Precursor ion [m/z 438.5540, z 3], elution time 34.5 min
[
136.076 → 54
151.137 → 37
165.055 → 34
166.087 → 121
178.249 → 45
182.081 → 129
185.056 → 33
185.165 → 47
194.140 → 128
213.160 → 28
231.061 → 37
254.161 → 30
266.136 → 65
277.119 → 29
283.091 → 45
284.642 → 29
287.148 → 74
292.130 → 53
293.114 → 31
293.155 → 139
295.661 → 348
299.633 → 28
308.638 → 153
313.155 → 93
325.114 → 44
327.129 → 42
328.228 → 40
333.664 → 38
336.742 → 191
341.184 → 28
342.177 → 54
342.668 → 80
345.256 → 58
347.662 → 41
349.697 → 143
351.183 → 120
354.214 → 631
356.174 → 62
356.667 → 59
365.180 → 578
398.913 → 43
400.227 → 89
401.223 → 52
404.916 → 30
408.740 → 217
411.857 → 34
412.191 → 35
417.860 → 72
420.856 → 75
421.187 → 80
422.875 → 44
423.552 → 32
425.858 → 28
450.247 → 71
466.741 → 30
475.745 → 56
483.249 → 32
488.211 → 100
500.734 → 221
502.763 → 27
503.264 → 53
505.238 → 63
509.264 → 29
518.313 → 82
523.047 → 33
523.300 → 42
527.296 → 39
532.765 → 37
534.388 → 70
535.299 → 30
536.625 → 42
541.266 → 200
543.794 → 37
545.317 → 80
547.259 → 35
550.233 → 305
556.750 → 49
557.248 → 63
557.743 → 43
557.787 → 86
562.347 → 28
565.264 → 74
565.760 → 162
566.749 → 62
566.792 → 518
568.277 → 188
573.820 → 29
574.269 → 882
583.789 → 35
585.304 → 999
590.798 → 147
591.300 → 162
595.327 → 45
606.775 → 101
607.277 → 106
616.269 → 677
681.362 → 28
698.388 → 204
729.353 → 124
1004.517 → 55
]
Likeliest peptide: RESDQLFKQY
Certainty: 99%
Modified residues: none
Calculated monoisotopic mass: 1312.6412 Da
Error: -0.8 ppm
Matched intensity: 39%
Bonds covered: 5 of 9
Neutral mass: 1312.640 Da
Residues the ladder does not order: R1-D4, F7-K8
Labelled peaks: 136.076 = Imm-Y; 182.081 = y(1); 284.642 = y(4)-NH3²⁺; 292.130 = y(2)-H2O; 293.114 = y(2)-NH3; 293.155 = y(4)²⁺; 299.633 = b(5)-H2O²⁺; 308.638 = b(5)²⁺; 341.184 = y(5)-NH3²⁺; 349.697 = y(5)²⁺; 356.174 = b(6)-H2O²⁺; 356.667 = b(6)-NH3²⁺; 365.180 = b(6)²⁺; 488.211 = b(4); 502.763 = b(8)²⁺; 557.787 = b(9)-H2O²⁺; 566.792 = b(9)²⁺; 568.277 = y(4)-NH3; 585.304 = y(4); 616.269 = b(5); 681.362 = y(5)-NH3; 698.388 = y(5); 729.353 = b(6); 1004.517 = b(8)

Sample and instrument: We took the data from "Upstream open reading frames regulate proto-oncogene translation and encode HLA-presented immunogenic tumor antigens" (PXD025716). organism=Homo sapiens. Recorded for this sample: material: CD34-enriched hematopoietic progenitor cells from mobilized blood; clinical group: benign (no hematological malignancy); extract: HLA class I peptides (W6/32 immunoaffinity); method: nano-LC-MS/MS, Orbitrap Fusion Lumos, CID, positive. Digestion protocol: none (no protease). Fragmentation method: CID.